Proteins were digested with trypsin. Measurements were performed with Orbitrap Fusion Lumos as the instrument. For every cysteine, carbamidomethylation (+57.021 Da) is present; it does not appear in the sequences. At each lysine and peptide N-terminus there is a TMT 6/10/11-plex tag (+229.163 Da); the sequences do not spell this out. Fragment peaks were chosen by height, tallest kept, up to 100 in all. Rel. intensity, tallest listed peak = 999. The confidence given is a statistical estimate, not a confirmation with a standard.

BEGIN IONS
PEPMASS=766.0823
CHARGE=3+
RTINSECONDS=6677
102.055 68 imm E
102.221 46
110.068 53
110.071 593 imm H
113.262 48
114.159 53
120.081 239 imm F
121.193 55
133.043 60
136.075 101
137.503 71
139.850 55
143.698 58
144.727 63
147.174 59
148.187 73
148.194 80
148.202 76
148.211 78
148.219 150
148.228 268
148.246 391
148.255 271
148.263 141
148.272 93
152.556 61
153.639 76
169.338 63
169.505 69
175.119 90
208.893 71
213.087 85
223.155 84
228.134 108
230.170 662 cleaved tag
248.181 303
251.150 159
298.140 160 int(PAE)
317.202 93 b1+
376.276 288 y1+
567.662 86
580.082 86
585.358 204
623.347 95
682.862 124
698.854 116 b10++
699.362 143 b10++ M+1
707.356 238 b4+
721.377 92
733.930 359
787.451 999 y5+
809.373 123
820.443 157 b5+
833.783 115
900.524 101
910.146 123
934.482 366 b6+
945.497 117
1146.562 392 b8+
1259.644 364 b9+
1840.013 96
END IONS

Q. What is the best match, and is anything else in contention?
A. SNFELNPDLHLPAENK, 99%